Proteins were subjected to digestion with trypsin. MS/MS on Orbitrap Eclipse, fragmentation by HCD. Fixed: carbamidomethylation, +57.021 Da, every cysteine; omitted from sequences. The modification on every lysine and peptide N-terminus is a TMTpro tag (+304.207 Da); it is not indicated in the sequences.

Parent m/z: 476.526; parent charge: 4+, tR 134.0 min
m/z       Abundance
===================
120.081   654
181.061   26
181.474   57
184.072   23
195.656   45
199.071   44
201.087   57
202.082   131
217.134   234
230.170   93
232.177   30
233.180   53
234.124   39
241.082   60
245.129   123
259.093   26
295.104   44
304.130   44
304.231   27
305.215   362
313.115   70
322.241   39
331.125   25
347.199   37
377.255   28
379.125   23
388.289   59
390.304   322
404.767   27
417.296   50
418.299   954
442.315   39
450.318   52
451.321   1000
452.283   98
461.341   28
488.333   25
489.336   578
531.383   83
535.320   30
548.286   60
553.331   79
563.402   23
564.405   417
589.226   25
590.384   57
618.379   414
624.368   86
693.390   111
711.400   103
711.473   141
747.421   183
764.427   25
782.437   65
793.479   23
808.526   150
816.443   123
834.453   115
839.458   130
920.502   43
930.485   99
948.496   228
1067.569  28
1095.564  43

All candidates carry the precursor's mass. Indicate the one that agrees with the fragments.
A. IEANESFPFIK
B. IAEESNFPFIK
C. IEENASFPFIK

Answer: B
The b and y ions that match come to 9 for A, 13 for B and 8 for C.

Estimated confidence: 99%
Fragment assignments:
* 120.081 = imm. F
* 184.072 = int(SN-H2O)
* 201.087 = int(AE)
* 202.082 = int(SN)
* 217.134 = int(FP-CO)
* 241.082 = int(EE-H2O)
* 245.129 = int(FP)
* 259.093 = int(EE)
* 305.215 = whole tag
* 313.115 = int(ESN-H2O)
* 331.125 = int(ESN)
* 390.304 = a1
* 404.767 = y4^2
* 418.299 = b1
* 451.321 = y1
* 461.341 = a2
* 489.336 = b2
* 535.320 = y6^2
* 564.405 = y2
* 590.384 = a3
* 618.379 = b3
* 711.473 = y3
* 747.421 = b4
* 808.526 = y4
* 816.443 = b5-H2O
* 834.453 = b5
* 920.502 = a6
* 930.485 = b6-H2O
* 948.496 = b6
* 1067.569 = a7
* 1095.564 = b7